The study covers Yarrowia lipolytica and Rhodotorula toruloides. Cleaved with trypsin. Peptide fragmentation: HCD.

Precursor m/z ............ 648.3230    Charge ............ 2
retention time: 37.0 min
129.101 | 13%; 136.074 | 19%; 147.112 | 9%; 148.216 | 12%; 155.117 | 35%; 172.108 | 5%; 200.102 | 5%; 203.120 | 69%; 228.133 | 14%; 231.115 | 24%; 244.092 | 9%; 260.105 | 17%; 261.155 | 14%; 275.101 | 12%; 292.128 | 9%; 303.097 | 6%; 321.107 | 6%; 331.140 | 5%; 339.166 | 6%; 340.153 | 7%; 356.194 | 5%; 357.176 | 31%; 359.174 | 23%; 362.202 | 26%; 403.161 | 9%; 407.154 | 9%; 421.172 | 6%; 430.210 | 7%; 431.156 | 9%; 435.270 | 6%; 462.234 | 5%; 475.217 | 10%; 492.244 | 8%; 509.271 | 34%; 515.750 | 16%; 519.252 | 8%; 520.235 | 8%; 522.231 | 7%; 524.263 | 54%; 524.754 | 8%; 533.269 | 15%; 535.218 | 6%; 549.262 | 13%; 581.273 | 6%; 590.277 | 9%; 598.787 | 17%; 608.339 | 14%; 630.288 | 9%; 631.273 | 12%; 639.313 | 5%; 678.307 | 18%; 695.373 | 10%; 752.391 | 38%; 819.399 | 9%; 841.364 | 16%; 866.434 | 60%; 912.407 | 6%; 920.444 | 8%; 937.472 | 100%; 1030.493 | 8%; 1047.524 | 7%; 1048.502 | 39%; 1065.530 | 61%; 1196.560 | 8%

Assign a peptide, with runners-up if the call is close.
VMQANGSVFTNK (confidence 99%)

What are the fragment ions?
- 147.112: y1
- 261.155: y2
- 362.202: y3
- 509.271: y4
- 608.339: y5
- 695.373: y6
- 752.391: y7
- 866.434: y8
- 937.472: y9
- 1065.530: y10
- 533.269: y10 2+
- 1196.560: y11
- 598.787: y11 2+
- 231.115: b2
- 359.174: b3
- 430.210: b4
- 129.101: y1-H2O
- 492.244: y4-NH3
- 920.444: y9-NH3
- 1047.524: y10-H2O
- 1048.502: y10-NH3
- 524.263: y10-H2O 2+
- 524.754: y10-NH3 2+
- 590.277: y11-NH3 2+
- 203.120: a2
- 639.313: prec-H2O 2+
- 172.108: int QA-CO
- 200.102: int QA
- 260.105: int MQ
- 331.140: int MQA
- 462.234: int VFTN

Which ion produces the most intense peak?
The ion y9 gives the peak at m/z 937.472; it corresponds to the last 9 residues (ANGSVFTNK), charge 1+.